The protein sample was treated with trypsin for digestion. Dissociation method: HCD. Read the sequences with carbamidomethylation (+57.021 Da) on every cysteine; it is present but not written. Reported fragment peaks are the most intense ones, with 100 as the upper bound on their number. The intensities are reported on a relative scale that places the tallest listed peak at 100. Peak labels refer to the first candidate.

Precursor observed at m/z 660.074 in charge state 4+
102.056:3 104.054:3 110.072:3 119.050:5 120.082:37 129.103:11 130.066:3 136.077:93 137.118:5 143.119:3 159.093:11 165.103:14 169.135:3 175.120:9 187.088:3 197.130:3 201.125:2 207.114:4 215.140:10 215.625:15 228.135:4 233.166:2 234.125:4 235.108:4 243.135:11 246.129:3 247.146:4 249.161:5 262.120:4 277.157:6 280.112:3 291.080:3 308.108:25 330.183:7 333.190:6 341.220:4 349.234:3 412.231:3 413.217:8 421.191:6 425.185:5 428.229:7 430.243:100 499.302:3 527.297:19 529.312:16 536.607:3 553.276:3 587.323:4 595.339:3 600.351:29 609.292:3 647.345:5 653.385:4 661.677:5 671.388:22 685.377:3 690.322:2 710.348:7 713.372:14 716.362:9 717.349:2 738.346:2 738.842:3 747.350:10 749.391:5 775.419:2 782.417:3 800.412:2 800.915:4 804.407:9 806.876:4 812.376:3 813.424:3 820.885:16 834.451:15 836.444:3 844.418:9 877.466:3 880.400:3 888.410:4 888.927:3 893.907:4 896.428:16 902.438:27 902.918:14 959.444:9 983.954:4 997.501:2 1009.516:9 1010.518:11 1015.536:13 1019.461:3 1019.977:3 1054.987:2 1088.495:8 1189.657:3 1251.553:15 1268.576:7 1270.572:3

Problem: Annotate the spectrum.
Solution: {"175.120": "y1", "333.190": "y3", "430.243": "y4", "215.625": "y4++", "529.312": "y5", "600.351": "y6", "671.388": "y7", "834.451": "y8", "428.229": "b4", "527.297": "b5", "713.372": "b6", "844.418": "b7", "959.444": "b8", "1088.495": "b9", "1251.553": "b10", "690.322": "b11++", "747.350": "b12++", "820.885": "b13++", "983.954": "b15++", "1019.461": "b16++", "1054.987": "b17++", "412.231": "y4-H2O", "413.217": "y4-NH3", "207.114": "y4-NH3++", "888.927": "y15-NH3++", "738.346": "b12-H2O++", "738.842": "b12-NH3++", "812.376": "b13-NH3++", "893.907": "b14-NH3++", "499.302": "a5", "685.377": "a6", "169.135": "int. VP-CO", "197.130": "int. VP", "234.125": "int. NF-CO", "235.108": "int. YA", "262.120": "int. NF", "425.185": "int. NFY", "553.276": "int. YKNF", "102.056": "imm E", "104.054": "imm M", "120.082": "imm F", "136.077": "imm Y", "159.093": "imm W"}

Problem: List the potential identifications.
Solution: RAAEVWMDEYKNFYYAAVPSAR
P(correct): 99%

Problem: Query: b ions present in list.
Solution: b4, b5, b6, b7, b8, b9, b10, b11, b12, b13, b15, b16 and b17.

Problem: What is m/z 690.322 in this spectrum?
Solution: At m/z 690.322 the ion is b11++, which denotes the first 11 residues (RAAEVWMDEYK), charge 2+.